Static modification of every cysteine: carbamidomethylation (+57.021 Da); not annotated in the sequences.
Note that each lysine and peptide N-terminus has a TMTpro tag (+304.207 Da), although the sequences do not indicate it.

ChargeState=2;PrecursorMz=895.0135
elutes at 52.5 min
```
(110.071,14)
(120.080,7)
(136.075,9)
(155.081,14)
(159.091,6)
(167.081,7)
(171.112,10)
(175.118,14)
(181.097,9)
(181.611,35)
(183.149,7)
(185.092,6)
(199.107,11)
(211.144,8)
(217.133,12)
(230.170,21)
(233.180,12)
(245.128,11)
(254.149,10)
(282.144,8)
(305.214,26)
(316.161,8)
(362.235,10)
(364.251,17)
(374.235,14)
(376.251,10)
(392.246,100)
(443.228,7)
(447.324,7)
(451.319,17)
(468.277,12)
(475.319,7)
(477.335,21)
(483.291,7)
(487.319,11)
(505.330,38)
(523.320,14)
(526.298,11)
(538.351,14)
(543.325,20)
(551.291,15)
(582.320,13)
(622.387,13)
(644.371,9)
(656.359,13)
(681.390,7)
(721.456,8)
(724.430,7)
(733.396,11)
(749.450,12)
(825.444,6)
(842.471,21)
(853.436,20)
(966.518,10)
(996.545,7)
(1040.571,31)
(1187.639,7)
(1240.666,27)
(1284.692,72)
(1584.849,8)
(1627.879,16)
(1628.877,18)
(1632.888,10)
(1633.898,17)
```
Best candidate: YNVGDLVWSK [0.90]
Mods: only the fixed ones; Chemical formula: C71[13C]14H131N15[15N]4O22; Mass error: +3.2 ppm; Share of listed intensity explained: 15%; Bond coverage: 8 of 9; Protein match: Histone-lysine N-methyltransferase NSD2 (NSD2, O96028); Location: 220-229; Organism: Homo sapiens; Neutral mass: 1788.012 Da; Order not shown by the fragments: G4-D5
Annotated peaks: 136.08 -> imm Y | 159.09 -> imm W | 305.21 -> tag ion | 451.32 -> y1 | 468.28 -> b1 | 538.35 -> y2 | 582.32 -> b2 | 681.39 -> b3 | 724.43 -> y3 | 825.44 -> a5 | 853.44 -> b5 | 966.52 -> b6

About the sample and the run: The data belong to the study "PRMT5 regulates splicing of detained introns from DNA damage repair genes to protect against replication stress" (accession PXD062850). Species: Homo sapiens. Sample conditions: material: Merkel cell carcinoma cells. Digestion was done with trypsin. Acquisition details: instrument Orbitrap Eclipse, fragmentation HCD.